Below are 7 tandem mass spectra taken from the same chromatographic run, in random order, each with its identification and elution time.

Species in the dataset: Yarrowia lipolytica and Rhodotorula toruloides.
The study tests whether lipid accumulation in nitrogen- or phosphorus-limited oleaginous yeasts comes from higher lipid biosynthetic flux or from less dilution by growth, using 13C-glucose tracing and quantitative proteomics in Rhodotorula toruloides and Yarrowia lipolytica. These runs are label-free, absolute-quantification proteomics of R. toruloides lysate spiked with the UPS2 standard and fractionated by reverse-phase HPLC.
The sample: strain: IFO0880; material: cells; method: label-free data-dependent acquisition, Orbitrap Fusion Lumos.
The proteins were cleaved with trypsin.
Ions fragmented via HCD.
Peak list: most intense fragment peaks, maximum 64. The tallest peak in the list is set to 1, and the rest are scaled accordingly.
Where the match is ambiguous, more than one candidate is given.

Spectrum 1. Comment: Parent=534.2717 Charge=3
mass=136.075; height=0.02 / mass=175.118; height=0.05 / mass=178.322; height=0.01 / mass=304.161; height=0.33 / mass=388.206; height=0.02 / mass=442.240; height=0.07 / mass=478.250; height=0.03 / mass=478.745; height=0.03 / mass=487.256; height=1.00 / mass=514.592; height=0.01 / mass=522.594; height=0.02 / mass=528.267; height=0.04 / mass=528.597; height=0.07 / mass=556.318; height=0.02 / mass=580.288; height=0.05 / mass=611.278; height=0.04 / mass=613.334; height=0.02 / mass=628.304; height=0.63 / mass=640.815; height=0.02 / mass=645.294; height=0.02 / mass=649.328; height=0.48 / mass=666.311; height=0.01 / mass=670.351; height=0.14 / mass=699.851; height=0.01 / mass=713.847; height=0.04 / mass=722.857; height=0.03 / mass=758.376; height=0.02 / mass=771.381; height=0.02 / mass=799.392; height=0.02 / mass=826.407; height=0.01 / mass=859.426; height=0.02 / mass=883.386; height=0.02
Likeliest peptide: RLGDADPTLSRDER, confident, 99%
Labelled peaks:
175.118	y1
304.161	y2
388.206	y6²⁺
442.240	b4
478.250	y8-H2O²⁺
478.745	y8-NH3²⁺
487.256	y8²⁺
528.267	precursor-H2O³⁺
528.597	precursor-NH3³⁺
580.288	y10²⁺
611.278	b6-NH3
628.304	b6
640.815	b12-NH3²⁺
645.294	y5-NH3
649.328	b12²⁺
666.311	y12²⁺
670.351	int(PTLSRD)
713.847	b13²⁺
722.857	y13²⁺
758.376	y6-NH3
826.407	b8
859.426	y7-NH3
RT (min): 26.2

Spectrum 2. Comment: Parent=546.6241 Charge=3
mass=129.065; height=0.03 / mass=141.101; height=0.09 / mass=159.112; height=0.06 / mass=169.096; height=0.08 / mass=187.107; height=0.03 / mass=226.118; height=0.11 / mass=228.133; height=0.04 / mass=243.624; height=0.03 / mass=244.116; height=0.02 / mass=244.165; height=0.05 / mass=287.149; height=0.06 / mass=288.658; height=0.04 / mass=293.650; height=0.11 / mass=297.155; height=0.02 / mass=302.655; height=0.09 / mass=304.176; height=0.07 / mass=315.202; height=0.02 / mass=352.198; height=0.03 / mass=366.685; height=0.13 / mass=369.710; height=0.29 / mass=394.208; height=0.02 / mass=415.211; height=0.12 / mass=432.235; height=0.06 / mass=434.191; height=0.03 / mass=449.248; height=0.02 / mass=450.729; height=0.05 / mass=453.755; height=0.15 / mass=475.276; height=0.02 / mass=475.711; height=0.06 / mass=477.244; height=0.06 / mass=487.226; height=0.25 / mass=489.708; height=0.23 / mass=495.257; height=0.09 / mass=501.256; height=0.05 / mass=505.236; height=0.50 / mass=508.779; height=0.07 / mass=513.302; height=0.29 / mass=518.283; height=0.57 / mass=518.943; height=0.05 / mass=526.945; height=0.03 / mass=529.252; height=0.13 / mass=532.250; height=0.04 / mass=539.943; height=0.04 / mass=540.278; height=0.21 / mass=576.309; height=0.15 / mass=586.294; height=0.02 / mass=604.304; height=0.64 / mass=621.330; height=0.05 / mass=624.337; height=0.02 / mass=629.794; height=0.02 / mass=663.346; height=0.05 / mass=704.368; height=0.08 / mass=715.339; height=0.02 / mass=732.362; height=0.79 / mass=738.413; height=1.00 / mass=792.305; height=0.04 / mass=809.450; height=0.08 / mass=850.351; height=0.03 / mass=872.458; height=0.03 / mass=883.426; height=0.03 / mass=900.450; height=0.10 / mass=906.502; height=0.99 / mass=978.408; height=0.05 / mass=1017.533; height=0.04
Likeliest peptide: RSSSSVQPAPQPTAPK, confident, 99%
Labelled peaks:
141.101	int(PA-CO)
159.112	int(SV-CO)
169.096	int(PA)
187.107	int(SV)
226.118	int(QP)
228.133	int(VQ)
244.116	b5-H2O²⁺
244.165	y2
293.650	b6-H2O²⁺
297.155	int(QPA)
302.655	b6²⁺
315.202	y3
366.685	b7²⁺
369.710	y7²⁺
394.208	int(QPAP)
415.211	b8²⁺
450.729	b9²⁺
453.755	y9²⁺
477.244	a5
487.226	b5-H2O
495.257	int(PQPTA)
505.236	b5
508.779	y10-H2O²⁺
513.302	y5
576.309	a6
586.294	b6-H2O
604.304	b6
624.337	y6-NH3
704.368	a7
715.339	b7-NH3
732.362	b7
738.413	y7
809.450	y8
872.458	a9
883.426	b9-NH3
900.450	b9
906.502	y9
1017.533	y10-NH3
RT (min): 21.2

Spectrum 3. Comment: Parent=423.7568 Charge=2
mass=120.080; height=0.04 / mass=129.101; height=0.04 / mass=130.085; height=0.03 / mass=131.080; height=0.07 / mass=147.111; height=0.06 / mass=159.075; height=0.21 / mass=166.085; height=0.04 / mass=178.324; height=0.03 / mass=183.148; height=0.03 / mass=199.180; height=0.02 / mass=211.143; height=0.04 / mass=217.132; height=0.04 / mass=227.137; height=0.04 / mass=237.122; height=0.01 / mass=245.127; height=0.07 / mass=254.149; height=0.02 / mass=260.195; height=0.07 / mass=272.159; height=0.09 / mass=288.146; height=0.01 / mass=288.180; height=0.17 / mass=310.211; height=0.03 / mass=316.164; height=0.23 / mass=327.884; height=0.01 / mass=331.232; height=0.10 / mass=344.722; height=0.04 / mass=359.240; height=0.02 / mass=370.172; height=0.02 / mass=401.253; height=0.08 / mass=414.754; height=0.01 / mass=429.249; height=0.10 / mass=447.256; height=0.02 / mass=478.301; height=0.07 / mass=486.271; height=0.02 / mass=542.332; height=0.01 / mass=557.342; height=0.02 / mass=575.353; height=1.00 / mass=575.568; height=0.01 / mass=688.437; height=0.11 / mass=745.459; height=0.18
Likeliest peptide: TGLPFALK, confident, 99%
Labelled peaks:
120.080	imm F
129.101	y1-H2O
130.085	y1-NH3
131.080	a2
147.111	y1
159.075	b2
183.148	int(LP-CO)
211.143	int(LP)
217.132	int(PF-CO)
245.127	int(PF)
254.149	b3-H2O
260.195	y2
272.159	b3
288.180	y5²⁺
316.164	int(PFA)
331.232	y3
344.722	y6²⁺
414.754	precursor-H2O²⁺
429.249	int(LPFA)
478.301	y4
575.353	y5
688.437	y6
745.459	y7
RT (min): 63.7

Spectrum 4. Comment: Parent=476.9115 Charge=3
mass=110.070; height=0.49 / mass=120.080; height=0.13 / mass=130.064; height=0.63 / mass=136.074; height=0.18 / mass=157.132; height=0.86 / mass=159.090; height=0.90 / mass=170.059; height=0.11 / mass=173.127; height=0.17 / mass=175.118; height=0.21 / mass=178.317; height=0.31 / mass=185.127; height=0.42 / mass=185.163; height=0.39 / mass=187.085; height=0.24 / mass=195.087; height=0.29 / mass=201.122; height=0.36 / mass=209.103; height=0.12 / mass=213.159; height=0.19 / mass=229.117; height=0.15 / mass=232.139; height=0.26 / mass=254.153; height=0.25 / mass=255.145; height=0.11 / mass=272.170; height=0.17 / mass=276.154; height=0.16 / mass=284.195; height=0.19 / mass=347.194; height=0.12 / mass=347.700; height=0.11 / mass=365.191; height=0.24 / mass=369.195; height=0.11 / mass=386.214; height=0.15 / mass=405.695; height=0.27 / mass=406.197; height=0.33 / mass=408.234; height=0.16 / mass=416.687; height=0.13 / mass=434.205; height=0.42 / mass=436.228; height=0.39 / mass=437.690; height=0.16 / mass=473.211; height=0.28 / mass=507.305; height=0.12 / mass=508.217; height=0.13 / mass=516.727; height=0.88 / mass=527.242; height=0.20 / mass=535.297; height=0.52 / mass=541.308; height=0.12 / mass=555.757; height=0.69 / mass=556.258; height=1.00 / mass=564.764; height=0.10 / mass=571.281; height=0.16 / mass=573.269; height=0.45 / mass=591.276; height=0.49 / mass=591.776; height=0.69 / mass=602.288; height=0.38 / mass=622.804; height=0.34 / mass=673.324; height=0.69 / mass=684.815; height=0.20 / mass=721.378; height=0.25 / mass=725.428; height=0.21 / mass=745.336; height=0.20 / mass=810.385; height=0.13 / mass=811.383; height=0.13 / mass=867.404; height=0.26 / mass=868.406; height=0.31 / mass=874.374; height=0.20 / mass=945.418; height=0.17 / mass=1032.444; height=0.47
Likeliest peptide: AIVLSAEDNFHGR, confident, 99%
Labelled peaks:
110.070	imm H
120.080	imm F
157.132	a2
175.118	y1
185.127	b2
232.139	y2
284.195	b3
369.195	y3
437.690	y7²⁺
473.211	y8²⁺
508.217	y9-NH3²⁺
516.727	y9²⁺
564.764	y10-NH3²⁺
573.269	y10²⁺
622.804	y11²⁺
745.336	y6
874.374	y7
945.418	y8
1032.444	y9
Probable second peptide in the scan: AGVHAVWAGWGHASENPR (4+, m/z 476.23): y2 272.170, b4 365.191, y3 386.214, b5 436.228, b6 535.297, y5 602.288, y6 673.324, b7 721.378, y7 810.385, y8 867.404
RT (min): 45.2

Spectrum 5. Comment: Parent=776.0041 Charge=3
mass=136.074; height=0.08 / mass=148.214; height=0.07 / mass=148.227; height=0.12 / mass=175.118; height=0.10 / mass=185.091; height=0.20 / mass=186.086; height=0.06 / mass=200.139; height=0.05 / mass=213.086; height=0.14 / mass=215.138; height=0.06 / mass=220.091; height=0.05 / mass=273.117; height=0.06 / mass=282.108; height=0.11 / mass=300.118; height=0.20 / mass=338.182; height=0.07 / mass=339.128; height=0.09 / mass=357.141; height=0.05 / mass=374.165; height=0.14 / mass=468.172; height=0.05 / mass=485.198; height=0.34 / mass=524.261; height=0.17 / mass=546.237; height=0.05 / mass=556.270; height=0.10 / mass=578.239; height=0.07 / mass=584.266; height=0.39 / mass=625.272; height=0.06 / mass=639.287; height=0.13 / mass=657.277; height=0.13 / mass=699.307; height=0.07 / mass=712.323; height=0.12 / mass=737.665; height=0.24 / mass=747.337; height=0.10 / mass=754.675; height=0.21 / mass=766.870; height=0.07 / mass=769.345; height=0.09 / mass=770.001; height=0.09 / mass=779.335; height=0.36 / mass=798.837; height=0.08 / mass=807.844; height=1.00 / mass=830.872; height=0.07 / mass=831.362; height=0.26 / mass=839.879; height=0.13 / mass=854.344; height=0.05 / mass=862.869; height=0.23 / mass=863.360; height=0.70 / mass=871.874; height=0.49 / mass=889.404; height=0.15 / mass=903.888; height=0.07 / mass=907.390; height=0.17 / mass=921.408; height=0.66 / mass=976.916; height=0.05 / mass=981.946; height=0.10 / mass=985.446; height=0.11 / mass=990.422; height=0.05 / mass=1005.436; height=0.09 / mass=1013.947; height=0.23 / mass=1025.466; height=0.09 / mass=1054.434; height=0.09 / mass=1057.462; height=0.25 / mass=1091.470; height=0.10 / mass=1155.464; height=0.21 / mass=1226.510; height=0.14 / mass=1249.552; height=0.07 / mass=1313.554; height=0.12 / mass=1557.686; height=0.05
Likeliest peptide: DPSGQVQGPFSATM(ox)MHDWYR, fairly confident, 95%
Labelled peaks:
136.074	imm Y
175.118	y1
185.091	a2
186.086	int(GQ)
213.086	b2
273.117	int(SGQ)
282.108	b3-H2O
300.118	b3
338.182	y2
339.128	b4-H2O
357.141	b4
468.172	b5-NH3
485.198	b5
524.261	y3
546.237	y8-CH4SO²⁺
556.270	a6
578.239	y8²⁺
584.266	b6
625.272	y10-CH4SO²⁺
639.287	y4
657.277	y10²⁺
712.323	b7
737.665	y19³⁺
747.337	y12-CH4SO²⁺
754.675	precursor-CH4SO³⁺
769.345	b8
770.001	precursor-H2O³⁺
779.335	y12²⁺
798.837	y13-H2O²⁺
807.844	y13²⁺
839.879	y14-CH4SO²⁺
862.869	y14-H2O²⁺
863.360	y14-NH3²⁺
871.874	y14²⁺
889.404	y15-CH4SO²⁺
907.390	y6
921.408	y15²⁺
976.916	y16-NH3²⁺
981.946	y17-CH4SO²⁺
985.446	y16²⁺
990.422	y7-CH4SO
1005.436	y17-NH3²⁺
1013.947	y17²⁺
1025.466	y18-CH4SO²⁺
1054.434	y7
1057.462	y18²⁺
1091.470	y8-CH4SO
1155.464	y8
1226.510	y9
1313.554	y10
RT (min): 64.9

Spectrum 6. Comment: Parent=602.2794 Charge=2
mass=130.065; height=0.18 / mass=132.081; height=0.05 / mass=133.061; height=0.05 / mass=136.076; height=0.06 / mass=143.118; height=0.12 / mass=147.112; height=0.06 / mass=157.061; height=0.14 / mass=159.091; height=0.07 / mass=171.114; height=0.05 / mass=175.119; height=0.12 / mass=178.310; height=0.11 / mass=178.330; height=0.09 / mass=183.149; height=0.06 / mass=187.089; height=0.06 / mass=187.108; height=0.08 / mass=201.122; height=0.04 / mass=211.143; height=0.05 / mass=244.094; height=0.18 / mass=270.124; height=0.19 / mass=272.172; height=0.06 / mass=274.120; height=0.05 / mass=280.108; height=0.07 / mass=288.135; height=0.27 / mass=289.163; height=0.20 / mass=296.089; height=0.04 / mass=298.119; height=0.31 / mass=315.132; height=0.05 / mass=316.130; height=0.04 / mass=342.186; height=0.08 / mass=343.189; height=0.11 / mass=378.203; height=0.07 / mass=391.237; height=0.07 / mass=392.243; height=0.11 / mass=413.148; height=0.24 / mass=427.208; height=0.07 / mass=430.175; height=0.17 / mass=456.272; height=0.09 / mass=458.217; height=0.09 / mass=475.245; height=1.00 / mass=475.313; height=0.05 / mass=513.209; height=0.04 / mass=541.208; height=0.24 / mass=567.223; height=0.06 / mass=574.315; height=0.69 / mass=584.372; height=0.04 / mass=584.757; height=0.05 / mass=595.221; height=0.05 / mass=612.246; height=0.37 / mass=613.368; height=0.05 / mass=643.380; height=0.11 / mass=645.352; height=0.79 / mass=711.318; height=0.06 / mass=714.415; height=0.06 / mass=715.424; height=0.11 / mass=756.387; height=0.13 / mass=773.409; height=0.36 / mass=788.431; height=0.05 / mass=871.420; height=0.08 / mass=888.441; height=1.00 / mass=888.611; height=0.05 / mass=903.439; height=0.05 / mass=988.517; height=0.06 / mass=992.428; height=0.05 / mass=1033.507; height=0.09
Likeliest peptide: EWDQAVWNR, confident, 99%
Labelled peaks:
143.118	int(AV-CO)
159.091	imm W
171.114	int(AV)
175.119	y1
244.094	int(DQ)
288.135	a2
289.163	y2
298.119	b2-H2O
315.132	int(DQA)
316.130	b2
413.148	b3-H2O
430.175	int(WDQ)
458.217	y3-NH3
475.245	y3
541.208	b4-H2O
574.315	y4
612.246	b5-H2O
645.352	y5
711.318	b6-H2O
756.387	y6-NH3
773.409	y6
871.420	y7-NH3
888.441	y7
RT (min): 51.6

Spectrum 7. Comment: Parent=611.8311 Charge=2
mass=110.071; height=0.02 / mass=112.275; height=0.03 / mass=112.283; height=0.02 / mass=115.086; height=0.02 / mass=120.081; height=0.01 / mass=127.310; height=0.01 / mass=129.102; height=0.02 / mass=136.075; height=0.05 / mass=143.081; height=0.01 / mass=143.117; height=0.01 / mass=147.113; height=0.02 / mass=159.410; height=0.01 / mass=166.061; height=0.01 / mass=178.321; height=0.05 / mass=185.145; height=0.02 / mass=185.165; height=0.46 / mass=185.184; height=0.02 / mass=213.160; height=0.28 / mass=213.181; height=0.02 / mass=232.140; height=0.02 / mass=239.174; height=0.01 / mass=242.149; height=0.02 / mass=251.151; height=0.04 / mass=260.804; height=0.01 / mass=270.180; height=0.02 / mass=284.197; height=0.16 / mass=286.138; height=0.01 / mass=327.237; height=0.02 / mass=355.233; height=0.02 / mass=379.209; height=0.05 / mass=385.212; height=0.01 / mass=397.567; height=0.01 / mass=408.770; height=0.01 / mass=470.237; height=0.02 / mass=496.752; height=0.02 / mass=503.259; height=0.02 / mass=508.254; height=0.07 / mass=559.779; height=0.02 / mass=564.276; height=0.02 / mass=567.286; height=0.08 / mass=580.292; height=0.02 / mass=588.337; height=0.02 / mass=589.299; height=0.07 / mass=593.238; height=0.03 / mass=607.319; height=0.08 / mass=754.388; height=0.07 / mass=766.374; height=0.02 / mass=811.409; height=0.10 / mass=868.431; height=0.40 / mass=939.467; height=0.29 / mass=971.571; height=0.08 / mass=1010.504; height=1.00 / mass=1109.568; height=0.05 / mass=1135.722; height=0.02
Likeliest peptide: IVAAGGFVEFGR, confident, 99%
Labelled peaks:
115.086	int(AA-CO)
120.081	imm F
143.081	int(AA)
185.165	a2
213.160	b2
232.140	y2
242.149	int(VAA)
284.197	b3
327.237	a4
355.233	b4
379.209	y3
470.237	y9²⁺
496.752	y10-H2O²⁺
508.254	y4
607.319	y5
754.388	y6
811.409	y7
868.431	y8
939.467	y9
1010.504	y10
1109.568	y11
RT (min): 64.1